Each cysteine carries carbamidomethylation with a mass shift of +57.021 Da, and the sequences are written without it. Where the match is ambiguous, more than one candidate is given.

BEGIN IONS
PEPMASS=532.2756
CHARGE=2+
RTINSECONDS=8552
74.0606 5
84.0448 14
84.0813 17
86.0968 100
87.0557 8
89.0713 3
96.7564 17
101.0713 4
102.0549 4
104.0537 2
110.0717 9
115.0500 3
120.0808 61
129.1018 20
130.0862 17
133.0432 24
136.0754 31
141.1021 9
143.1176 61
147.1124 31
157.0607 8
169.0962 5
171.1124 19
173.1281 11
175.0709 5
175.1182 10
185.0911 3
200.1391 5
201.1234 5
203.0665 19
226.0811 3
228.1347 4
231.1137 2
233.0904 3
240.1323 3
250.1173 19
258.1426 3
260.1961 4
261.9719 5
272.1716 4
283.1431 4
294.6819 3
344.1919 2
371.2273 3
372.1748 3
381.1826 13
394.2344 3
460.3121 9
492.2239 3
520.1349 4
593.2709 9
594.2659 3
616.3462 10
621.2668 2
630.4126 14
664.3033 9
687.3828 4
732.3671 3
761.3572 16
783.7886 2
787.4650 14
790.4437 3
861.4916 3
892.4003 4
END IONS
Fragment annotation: K-NH3 immonium 84.0813, L/I immonium 86.0968, y(1)-H2O 129.1018, y(1)-NH3 130.0862, C(cam) immonium 133.0432, y(1) 147.1124, a(2) 175.0709, b(2) 203.0665, GIS-H2O internal 240.1323, GIS internal 258.1426, y(2) 260.1961, GISL internal 371.2273, y(4) 460.3121, y(6) 630.4126, y(7) 790.4437, y(8) 861.4916
ID: SDACGISLIK 99%
Chemical formula: C44H78N12O16S; Calculated mass: 1062.5379 Da; Bond coverage: 6 of 9; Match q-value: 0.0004; Observed mass: 1062.537 Da; Order not shown by the fragments: S1-D2, G5-I6, S7-L8

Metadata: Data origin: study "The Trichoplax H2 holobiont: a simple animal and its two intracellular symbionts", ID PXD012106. Organism of origin: Trichoplax sp. H2. Experimental condition: material: whole animals. The proteins had been digested by trypsin. Acquisition details: instrument Q Exactive, fragmentation HCD.